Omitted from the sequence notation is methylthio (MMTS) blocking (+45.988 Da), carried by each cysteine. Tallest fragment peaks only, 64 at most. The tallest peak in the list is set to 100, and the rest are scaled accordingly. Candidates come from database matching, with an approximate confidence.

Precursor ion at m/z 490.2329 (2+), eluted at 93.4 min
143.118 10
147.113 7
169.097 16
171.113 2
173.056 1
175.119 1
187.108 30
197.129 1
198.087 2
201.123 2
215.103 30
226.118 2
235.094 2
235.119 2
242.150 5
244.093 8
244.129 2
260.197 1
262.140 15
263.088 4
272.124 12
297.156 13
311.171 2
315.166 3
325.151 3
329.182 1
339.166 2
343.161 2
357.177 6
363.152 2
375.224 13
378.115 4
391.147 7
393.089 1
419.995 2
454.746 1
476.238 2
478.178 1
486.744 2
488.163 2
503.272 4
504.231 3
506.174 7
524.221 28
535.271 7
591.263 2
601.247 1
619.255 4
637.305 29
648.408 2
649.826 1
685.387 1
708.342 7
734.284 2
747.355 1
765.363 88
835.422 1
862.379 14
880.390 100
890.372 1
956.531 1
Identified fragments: 147.113 y1 | 262.140 y2 | 375.224 y3 | 524.221 y4 | 637.305 y5 | 708.342 y6 | 765.363 y7 | 880.390 y8 | 215.103 b2 | 272.124 b3 | 343.161 b4 | 747.355 y7-H2O | 862.379 y8-H2O | 325.151 b4-H2O | 187.108 a2 | 244.129 a3 | 315.166 a4 | 173.056 int DG | 235.094 int LC-CO | 242.150 int GAL | 244.093 int DGA | 263.088 int LC | 357.177 int DGAL | 378.115 int CLD | 391.147 int GALC
Leading candidate: VDGALCLDK - 0.99
Molecular formula: C40H70N10O14S2 | Theoretical neutral mass: 978.4514 Da | Intensity explained: 80% | Cleavages seen: 8 of 8 | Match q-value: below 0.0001 | Source protein: Hemopexin (Hpx, Q91X72) | Protein positions: 401-409 | Neutral mass: 978.451 Da | Order not fixed by the main ion series: none

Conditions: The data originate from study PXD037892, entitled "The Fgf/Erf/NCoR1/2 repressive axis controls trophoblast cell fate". The origin of the sample is Mus musculus. Conditions of this sample: strain: TSGFP trophoblast stem cell line; material: trophoblast stem cells; genotype: Tbl1x-3xFlag overexpression; treatment: PD0325901; dose: 3 µM; extract: anti-FLAG co-immunoprecipitation of nuclear extract, on-bead digest; method: Orbitrap Fusion Lumos. The proteins had been digested by trypsin. MS/MS fragmentation: HCD.